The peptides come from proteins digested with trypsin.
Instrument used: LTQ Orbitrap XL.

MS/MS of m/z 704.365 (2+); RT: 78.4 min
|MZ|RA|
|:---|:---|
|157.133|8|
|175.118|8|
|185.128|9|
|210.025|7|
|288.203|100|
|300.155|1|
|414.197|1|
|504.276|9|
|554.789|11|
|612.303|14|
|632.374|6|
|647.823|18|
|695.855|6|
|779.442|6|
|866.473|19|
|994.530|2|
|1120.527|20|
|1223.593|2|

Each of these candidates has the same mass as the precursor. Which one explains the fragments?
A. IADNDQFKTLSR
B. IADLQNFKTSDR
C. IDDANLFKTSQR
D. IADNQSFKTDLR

D fits best. The counts of b and y ions that match are 9 for A, 7 for B, 2 for C and 15 for D.

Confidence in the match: 99%
Peak annotations: y(2) = 288.203, b(10) = 1120.527, y(7) = 866.473, y(11)²⁺ = 647.823, y(10)²⁺ = 612.303, y(9)²⁺ = 554.789, b(2) = 185.128, y(4) = 504.276, a(2) = 157.133, y(1) = 175.118, y(6) = 779.442, prec-NH3²⁺ = 695.855, y(5) = 632.374, y(10) = 1223.593, y(8) = 994.530, b(3) = 300.155, b(4) = 414.197